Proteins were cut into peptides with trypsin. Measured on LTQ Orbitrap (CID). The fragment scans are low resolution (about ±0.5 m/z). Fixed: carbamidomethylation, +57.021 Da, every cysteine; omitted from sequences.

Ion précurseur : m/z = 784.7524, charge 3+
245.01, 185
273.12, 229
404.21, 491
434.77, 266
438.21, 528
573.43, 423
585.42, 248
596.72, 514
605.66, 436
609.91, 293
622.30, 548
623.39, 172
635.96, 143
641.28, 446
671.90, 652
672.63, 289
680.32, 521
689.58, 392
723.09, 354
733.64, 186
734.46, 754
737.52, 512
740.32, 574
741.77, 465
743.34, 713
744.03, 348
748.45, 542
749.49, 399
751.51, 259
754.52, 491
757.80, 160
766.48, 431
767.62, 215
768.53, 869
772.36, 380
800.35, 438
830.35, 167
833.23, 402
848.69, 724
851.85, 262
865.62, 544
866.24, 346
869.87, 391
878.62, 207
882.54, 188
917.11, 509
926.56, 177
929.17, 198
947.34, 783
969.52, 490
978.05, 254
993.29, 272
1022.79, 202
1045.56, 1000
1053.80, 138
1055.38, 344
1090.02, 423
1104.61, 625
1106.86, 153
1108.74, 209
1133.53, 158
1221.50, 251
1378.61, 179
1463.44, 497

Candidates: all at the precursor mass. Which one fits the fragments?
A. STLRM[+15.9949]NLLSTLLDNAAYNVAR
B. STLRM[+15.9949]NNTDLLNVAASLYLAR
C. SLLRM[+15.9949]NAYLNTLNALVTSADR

Pick A, STLRM[+15.9949]NLLSTLLDNAAYNVAR. b and y ions with a match: 14 for A, 5 for B and 3 for C.

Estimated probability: 99%
Labelled peaks: y5 = 622.30 | y5 13C = 623.39 | b12²⁺ = 680.32 | b15²⁺ = 830.35 | b16²⁺ = 866.24 | y8 = 878.62 | b17²⁺ = 947.34 | y9 = 993.29 | b19²⁺ = 1053.80 | b20²⁺ = 1090.02 | b10 = 1133.53